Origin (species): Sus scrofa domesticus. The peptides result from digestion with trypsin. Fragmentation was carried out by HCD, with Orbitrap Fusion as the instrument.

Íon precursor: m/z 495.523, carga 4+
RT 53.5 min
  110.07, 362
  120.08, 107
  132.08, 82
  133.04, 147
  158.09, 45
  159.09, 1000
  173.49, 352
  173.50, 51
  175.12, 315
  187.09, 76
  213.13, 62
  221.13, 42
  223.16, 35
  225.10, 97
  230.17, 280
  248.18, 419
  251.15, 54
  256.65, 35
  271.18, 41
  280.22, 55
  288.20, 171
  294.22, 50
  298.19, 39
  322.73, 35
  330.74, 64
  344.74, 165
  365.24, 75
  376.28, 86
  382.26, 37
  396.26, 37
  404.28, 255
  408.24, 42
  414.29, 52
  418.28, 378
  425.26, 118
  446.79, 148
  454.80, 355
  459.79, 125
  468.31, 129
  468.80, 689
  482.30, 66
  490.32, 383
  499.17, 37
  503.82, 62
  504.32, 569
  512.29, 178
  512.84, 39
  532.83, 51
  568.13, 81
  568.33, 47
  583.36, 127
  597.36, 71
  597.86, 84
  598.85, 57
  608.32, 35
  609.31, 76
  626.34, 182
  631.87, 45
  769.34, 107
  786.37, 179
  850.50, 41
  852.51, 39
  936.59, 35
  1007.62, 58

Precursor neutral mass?
With 1.00728 as the proton mass, (m/z − 1.00728) × 4 = 1978.063 Da.

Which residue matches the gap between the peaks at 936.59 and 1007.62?
Spacing 71.03 -> alanine (A), residue mass 71.04.

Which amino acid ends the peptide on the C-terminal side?
Arginine, symbol R.

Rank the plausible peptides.
1) (tmt)-K(tmt)TFTAWC(cam)NSHLR, probability 0.99

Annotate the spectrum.
ion	m/z
W immonium	159.09
b4 2+	468.80
b5 2+	504.32
b3 2+	418.28
H immonium	110.07
y1	175.12
intact tag	230.17
y5	626.34
y6	786.37
y4	512.29
y2	288.20
b2 2+	344.74
C(cam) immonium	133.04
b4-H2O 2+	459.79
y3	425.26
F immonium	120.08
y6-NH3	769.34
SH internal	225.10
b6 2+ isotope	597.86
y5-NH3	609.31
b6 2+	597.36
y3 2+	213.13
b5	1007.62
HL internal	251.15
b1 2+	294.22
y1-NH3	158.09
y3-NH3	408.24
y2-NH3	271.18
C(cam)NSH internal	499.17
y5-H2O	608.32
b4	936.59
HL-CO internal	223.16
y4 2+	256.65

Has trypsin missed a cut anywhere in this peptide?
1, after K1.